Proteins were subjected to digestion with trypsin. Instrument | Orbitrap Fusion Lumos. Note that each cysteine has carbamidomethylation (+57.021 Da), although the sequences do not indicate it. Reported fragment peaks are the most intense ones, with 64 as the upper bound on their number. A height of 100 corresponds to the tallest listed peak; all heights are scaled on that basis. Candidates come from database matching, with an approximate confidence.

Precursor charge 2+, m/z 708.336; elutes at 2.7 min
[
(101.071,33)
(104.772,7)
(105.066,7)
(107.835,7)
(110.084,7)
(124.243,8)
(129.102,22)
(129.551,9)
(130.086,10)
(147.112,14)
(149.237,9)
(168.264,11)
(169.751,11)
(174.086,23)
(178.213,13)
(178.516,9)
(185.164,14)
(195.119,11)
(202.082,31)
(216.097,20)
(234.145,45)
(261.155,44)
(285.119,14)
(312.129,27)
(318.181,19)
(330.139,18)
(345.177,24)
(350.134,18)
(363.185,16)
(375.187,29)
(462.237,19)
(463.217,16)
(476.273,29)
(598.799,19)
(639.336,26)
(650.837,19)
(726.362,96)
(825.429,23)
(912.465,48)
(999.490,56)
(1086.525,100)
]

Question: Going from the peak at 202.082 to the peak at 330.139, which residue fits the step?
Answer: It works out to 128.057, which fits glutamine (Q) (residue mass 128.059).

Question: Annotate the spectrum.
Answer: 101.071 immonium Q; 129.102 y1-18; 130.086 y1-17; 147.112 y1; 174.086 a2; 202.082 b2; 216.097 int(SQ); 234.145 y2; 312.129 b3-18; 330.139 b3; 345.177 y3-18; 363.185 y3; 476.273 y4; 598.799 y11-18(2+); 639.336 y5; 726.362 y6; 825.429 y7; 912.465 y8; 999.490 y9; 1086.525 y10

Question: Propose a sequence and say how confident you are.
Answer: NSQSSSVSYLESK - 99%

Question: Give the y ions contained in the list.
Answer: y1, y2, y3, y4, y5, y6, y7, y8, y9 and y10.

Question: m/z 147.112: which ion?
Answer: At m/z 147.112: y1, corresponding to the last residue (K), charge 1+.

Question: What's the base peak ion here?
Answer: The signal at m/z 1086.525 corresponds to y10, namely the last 10 residues (SSSVSYLESK), charge 1+.